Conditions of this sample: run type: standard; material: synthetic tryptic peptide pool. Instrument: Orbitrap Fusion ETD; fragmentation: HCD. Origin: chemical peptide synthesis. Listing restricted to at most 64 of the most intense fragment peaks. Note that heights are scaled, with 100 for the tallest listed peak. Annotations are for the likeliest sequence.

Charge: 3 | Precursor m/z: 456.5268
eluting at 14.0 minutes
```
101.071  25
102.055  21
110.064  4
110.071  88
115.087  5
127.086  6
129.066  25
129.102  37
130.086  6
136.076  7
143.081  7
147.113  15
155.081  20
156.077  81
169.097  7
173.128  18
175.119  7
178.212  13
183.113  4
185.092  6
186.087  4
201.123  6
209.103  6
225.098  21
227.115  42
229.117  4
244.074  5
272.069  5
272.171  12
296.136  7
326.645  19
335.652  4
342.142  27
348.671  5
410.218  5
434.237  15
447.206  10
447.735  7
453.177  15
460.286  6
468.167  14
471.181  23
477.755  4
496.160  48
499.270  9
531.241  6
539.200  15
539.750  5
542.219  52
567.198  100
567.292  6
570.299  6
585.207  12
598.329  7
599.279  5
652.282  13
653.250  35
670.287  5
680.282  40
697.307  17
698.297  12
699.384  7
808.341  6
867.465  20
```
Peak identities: y1 (156.077), y2 (227.115), y3 (342.142), y4 (471.181), y5 (542.219), y6 (670.287), y6++ (335.652), y10++ (539.750), b5 (585.207), b6 (698.297), y2-H2O (209.103), y4-H2O (453.177), y6-H2O (652.282), y6-NH3 (653.250), y6-H2O++ (326.645), y10-NH3++ (531.241), b2-H2O (272.069), b4-H2O (496.160), b5-H2O (567.198), b6-H2O (680.282), b7-H2O (808.341), a1 (102.055), internal-SH (225.098), internal-SHA (296.136), imm. Q (101.071), imm. H (110.071)
Sequences that fit: {"EC[Carbamidomethyl]SHALQAEDAH": "near certain, 99%"}
Modified residues: carbamidomethylation on C2
Elemental formula: C54H82N18O22S
Error: +1.0 ppm
Matched intensity: 66%
Backbone bonds with an ion: 8 of 11
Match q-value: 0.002
Neutral mass: 1366.559 Da
Cleavage: one end was not made by the enzyme